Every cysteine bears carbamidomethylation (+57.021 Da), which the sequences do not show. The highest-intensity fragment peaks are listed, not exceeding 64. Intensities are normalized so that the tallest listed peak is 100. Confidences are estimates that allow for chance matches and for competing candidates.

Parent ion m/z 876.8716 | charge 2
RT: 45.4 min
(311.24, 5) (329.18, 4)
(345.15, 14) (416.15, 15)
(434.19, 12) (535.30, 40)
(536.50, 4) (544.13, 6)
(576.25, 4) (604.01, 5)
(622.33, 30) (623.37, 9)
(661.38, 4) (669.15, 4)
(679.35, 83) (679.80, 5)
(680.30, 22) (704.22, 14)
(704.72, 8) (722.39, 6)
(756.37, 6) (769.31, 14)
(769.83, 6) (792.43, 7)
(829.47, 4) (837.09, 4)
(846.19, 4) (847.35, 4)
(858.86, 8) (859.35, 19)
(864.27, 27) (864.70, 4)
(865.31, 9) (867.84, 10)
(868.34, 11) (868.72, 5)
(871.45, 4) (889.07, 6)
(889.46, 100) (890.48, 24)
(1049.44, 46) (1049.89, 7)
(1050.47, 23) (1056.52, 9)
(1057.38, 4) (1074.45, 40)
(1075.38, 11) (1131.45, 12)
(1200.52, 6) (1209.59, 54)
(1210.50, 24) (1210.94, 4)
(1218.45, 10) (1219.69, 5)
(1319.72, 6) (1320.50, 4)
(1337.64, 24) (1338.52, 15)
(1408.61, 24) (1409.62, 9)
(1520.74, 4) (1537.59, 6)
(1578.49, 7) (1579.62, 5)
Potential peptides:
- SQEAQCCPLGSTCVR (confident, 99%)
Molecular formula: C67H113N23O26S3; Error: -5.9 ppm; Intensity explained: 78%; Bond coverage: 11 of 14; Source protein: Uncharacterized protein (AB1Y20_006305, A0AB34J4A6); Residues: 64-78; Protein's organism: Prymnesium parvum; Order not fixed by the main ion series: S1-Q2, C13-R15
Matched peaks: y8 at 889.46, y6 at 679.35, y10 at 1209.59, y9 at 1049.44, b9 at 1074.45, y4 at 535.30, y5 at 622.33, b7 at 864.27, y8 isotope at 890.48, y12 at 1408.61, y10 isotope at 1210.50, y11 at 1337.64, b4 at 416.15, y11 isotope at 1338.52, y13 2+ at 769.31, b6 at 704.22, b3 at 345.15, b10 at 1131.45, y3 at 434.19, b9 isotope at 1075.38, parent-H2O 2+ at 867.84, b11 at 1218.45, y5 isotope at 623.37, b9-H2O at 1056.52, y12 isotope at 1409.62, y12 2+ at 704.72, y7 at 792.43, b5 at 544.13, b11-H2O at 1200.52, y13 at 1537.59, y6-H2O at 661.38, b7-NH3 at 847.35, y4 isotope at 536.50, y13-NH3 at 1520.74, b7-H2O at 846.19, y8-H2O at 871.45

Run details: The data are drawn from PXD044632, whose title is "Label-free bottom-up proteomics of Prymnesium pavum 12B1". Source species: Prymnesium parvum. Digest: trypsin. Instrument: Orbitrap Fusion; fragmentation: CID. Fragment masses are of low resolution, good to about 0.5 m/z.